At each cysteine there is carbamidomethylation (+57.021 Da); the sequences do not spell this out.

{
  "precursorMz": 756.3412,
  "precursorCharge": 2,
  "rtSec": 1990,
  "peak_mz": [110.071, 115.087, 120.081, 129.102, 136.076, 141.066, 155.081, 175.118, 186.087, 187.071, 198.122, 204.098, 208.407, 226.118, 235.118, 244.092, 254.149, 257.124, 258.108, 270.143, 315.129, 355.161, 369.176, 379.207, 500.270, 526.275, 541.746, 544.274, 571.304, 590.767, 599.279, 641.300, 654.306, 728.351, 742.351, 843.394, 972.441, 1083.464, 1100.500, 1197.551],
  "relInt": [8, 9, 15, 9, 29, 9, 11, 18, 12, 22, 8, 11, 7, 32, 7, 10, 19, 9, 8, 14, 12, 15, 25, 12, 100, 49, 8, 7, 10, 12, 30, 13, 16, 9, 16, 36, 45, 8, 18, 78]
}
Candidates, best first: {"ADQPQETTDFGFR": "confident, 99%"}
Modified residues: none
Formula: C65H94N18O24
Precursor mass error: -0.7 ppm
Backbone bonds with an ion: 10 of 12
Peak identities: 1197.55 y10 | 526.28 y4 | 972.44 y8 | 843.39 y7 | 226.12 QP internal | 599.28 y10 2+ | 187.07 b2 | 1100.50 y9 | 175.12 y1 | 742.35 y6 | 654.31 y11-H2O 2+ | 120.08 imm. F | 355.16 PQE internal | 641.30 y5 | 315.13 b3 | 590.77 y10-NH3 2+ | 379.21 y3 | 244.09 DQ internal | 258.11 QE internal | 1083.46 y9-NH3 | 198.12 QP-CO internal | 541.75 y9-H2O 2+

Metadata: The protein sample was treated with trypsin for digestion. MS instrument: Q Exactive | fragmentation: HCD.